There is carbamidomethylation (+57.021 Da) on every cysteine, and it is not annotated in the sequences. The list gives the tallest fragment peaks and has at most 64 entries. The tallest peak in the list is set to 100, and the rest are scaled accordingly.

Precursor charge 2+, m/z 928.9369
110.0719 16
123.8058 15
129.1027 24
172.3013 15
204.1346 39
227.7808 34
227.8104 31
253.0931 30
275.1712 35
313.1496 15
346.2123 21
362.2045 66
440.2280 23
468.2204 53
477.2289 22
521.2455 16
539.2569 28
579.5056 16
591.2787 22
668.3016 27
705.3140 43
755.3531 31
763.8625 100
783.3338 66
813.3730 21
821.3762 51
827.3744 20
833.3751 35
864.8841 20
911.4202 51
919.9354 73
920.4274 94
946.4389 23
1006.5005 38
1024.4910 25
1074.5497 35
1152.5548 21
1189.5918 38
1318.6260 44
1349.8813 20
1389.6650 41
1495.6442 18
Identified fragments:
204.1346,y2
275.1712,y3
362.2045,y4
477.2289,y5
591.2787,y6
705.3140,y7
833.3751,y8
1074.5497,y10
1189.5918,y11
1318.6260,y12
1389.6650,y13
763.8625,y14^2+
821.3762,y15^2+
468.2204,b4
539.2569,b5
668.3016,b6
783.3338,b7
911.4202,b8
1024.4910,b9
1152.5548,b10
827.3744,b15^2+
129.1027,y1-18
755.3531,y14-17^2+
313.1496,b3-18
521.2455,b5-18
1006.5005,b9-18
440.2280,a4
919.9354,prec-18^2+
920.4274,prec-17^2+
253.0931,int(DH)
110.0719,imm. H
Candidates:
1. SKDHAEDKLQNNDSAGK [99%]
Precursor error: -3.7 ppm
Matched intensity: 84%
Bond coverage: 14 of 16
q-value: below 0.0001
Protein's organism: Mus musculus
Measured neutral mass: 1855.859 Da

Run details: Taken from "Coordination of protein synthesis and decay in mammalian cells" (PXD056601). Species of origin: Mus musculus. Digestion enzyme: trypsin. Note that the data were acquired on Orbitrap Exploris 480 with HCD fragmentation.